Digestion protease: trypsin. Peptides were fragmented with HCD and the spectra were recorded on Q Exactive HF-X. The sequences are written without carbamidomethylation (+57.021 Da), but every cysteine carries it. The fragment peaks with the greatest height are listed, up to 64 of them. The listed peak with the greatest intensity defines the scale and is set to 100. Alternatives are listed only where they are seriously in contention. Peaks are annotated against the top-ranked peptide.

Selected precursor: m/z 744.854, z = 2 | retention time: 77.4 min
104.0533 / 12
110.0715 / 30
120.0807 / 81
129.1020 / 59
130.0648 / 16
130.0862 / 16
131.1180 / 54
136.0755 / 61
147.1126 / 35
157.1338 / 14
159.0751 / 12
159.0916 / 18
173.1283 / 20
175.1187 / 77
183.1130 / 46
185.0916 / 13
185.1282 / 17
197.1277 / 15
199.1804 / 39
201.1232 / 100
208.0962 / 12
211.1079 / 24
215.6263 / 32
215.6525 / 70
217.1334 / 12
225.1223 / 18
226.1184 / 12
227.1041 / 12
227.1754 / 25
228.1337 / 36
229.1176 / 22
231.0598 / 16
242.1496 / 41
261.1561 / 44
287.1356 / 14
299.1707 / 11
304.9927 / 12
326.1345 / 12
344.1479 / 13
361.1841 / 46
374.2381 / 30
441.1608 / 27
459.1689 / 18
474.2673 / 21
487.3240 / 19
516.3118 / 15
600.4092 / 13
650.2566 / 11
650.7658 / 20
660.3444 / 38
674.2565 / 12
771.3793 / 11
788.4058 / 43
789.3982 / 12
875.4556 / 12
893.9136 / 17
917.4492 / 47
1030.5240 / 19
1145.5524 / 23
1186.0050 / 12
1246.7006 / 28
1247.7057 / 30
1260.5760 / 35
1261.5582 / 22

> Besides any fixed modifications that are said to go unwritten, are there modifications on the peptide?
None to report.

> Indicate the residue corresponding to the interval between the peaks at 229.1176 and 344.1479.
A residue mass of 115.0269, that of aspartate (D), matches the observed gap of 115.0303.

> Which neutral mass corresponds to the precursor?
Subtract 1.00728 from the m/z and multiply the result by 2: 1487.693 Da.

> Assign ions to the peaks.
y1 +R = 175.1187; y3 +AD = 361.1841; y4 +I = 474.2673; y5 +W = 660.3444; y6 +Q = 788.4058; y7 +E = 917.4492; y8 +L = 1030.5240; y9 +D = 1145.5524; y10 +D = 1260.5760; b2 +EV = 229.1176; b3 +D = 344.1479; b4 +D = 459.1689; y6-NH3 = 771.3793; b2-H2O = 211.1079; b3-H2O = 326.1345; b4-H2O = 441.1608; a2 = 201.1232; Imm-W = 159.0916

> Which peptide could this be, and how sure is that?
EVDDLEQWIADR, very high

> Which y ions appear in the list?
y1, y3, y4, y5, y6, y7, y8, y9 and y10.